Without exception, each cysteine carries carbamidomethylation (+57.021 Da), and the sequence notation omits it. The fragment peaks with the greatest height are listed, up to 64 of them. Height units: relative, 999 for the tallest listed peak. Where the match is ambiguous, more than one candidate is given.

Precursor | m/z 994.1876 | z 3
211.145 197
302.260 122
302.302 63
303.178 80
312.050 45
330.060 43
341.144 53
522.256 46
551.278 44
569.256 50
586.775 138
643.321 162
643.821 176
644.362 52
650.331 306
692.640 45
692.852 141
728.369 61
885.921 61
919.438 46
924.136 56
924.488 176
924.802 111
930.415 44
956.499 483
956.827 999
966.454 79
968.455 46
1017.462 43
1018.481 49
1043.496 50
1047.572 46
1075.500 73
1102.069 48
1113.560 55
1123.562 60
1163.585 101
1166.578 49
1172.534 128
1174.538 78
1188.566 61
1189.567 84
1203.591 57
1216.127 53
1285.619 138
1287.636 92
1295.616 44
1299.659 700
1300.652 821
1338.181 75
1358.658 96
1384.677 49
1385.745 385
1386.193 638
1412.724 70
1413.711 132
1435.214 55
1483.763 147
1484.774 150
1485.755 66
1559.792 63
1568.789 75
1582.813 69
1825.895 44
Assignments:
mz,ion
303.178,y(2) +QR
644.362,y(5) +IVE
1017.462,y(8) +EED
1299.659,y(11) +PGK
650.331,y(11)^2
1412.724,y(12) +L
1483.763,y(13) +A
1582.813,y(14) +V
924.136,y(25)^3
211.145,b(2) +IP
551.278,b(6)
1043.496,b(10)
1285.619,b(12) +LE
1568.789,b(15) +LVA
341.144,int PGAD
569.256,int PGADVE
1300.652,y(11) isotope
1484.774,y(13) isotope
Candidate peptides:
1) IPPGADVEYTLELVALPGKEEDIVEQR | 0.90
Formula: C133H214N32O45; Theoretical neutral mass: 2979.5441 Da; Share of listed intensity explained: 35%; Organism: Ectocarpus siliculosus; Neutral mass: 2979.541 Da

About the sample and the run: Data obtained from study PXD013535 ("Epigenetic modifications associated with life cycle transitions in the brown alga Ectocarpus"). Sample source (organism): Ectocarpus siliculosus. Digestion enzyme: trypsin. Acquisition details: instrument Q Exactive HF-X, fragmentation HCD.